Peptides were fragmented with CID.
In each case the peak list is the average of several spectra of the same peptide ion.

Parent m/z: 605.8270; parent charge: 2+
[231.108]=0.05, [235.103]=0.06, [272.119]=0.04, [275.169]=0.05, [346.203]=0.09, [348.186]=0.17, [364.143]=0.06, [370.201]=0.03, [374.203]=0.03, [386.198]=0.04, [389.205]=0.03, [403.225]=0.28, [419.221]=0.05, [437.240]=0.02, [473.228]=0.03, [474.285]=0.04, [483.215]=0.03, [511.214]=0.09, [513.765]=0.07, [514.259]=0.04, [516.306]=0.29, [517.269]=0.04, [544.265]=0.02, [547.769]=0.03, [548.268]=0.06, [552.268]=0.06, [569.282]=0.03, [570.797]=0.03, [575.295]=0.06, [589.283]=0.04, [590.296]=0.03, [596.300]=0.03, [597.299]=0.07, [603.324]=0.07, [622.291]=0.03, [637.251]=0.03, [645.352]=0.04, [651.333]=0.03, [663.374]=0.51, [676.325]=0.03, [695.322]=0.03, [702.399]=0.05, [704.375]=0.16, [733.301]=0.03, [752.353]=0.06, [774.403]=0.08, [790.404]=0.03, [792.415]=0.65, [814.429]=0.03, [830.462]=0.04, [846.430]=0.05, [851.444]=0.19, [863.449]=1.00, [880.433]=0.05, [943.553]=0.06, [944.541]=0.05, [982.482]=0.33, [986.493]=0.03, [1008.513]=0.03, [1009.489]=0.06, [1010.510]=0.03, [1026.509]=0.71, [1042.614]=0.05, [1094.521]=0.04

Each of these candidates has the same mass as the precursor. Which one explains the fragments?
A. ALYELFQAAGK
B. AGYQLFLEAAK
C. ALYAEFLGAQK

C, ALYAEFLGAQK.

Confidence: secure, 99%
What each peak is:
* 235.103 = internal YA
* 275.169 = y2
* 346.203 = y3
* 348.186 = b3
* 364.143 = internal YAE
* 370.201 = internal LGAQ
* 386.198 = y4-NH3
* 403.225 = y4
* 419.221 = b4
* 511.214 = internal YAEF
* 513.765 = y9(2+)
* 514.259 = y9(2+)+i
* 516.306 = y5
* 548.268 = b5
* 597.299 = precursor-NH3(2+)
* 663.374 = y6
* 695.322 = b6
* 774.403 = y7-H2O
* 790.404 = b7-H2O
* 792.415 = y7
* 846.430 = y8-NH3
* 863.449 = y8
* 1008.513 = y9-H2O
* 1009.489 = y9-NH3
* 1026.509 = y9